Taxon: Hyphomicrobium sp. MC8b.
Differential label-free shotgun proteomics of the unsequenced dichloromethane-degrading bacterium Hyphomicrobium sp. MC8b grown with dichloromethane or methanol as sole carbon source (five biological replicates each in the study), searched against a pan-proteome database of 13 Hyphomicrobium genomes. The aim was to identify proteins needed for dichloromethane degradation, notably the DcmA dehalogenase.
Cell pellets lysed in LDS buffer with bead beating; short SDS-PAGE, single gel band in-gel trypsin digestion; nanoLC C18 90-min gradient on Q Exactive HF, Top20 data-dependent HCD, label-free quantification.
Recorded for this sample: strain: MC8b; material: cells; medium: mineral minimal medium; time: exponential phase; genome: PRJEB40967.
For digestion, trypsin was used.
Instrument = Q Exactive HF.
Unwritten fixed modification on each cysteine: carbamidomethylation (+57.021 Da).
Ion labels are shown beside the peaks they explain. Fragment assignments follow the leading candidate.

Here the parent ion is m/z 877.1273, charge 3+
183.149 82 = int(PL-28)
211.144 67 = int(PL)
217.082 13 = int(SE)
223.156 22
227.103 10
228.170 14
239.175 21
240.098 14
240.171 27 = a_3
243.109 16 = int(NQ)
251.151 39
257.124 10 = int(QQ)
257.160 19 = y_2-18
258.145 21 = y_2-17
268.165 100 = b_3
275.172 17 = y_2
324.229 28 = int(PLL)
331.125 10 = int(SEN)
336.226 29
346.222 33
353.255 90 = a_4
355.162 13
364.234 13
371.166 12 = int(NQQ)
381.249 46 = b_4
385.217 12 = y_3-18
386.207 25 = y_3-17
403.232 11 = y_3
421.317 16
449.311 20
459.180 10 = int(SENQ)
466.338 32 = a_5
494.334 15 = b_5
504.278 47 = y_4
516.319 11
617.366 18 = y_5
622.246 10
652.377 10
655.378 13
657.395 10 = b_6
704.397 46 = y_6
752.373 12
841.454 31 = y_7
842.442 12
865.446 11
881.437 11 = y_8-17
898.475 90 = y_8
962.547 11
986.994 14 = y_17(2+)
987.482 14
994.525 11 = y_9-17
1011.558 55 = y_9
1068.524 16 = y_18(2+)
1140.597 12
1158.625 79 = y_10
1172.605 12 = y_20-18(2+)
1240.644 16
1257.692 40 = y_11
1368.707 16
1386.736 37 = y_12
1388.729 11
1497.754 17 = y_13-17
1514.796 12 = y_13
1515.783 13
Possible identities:
1. LGPLLYSENQQEVFLGHSITQQK 0.98
PTMs: none
Theoretical neutral mass: 2628.3548 Da
Cleavages seen: 16 of 22
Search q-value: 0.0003
Protein match: ATP-dependent zinc metalloprotease FtsH (ftsH, A0A1I7MZQ3)
Location: 521-543
Neutral mass: 2628.360 Da
Residues whose order the peaks leave open: L1-P3, S7-Q10, Q22-K23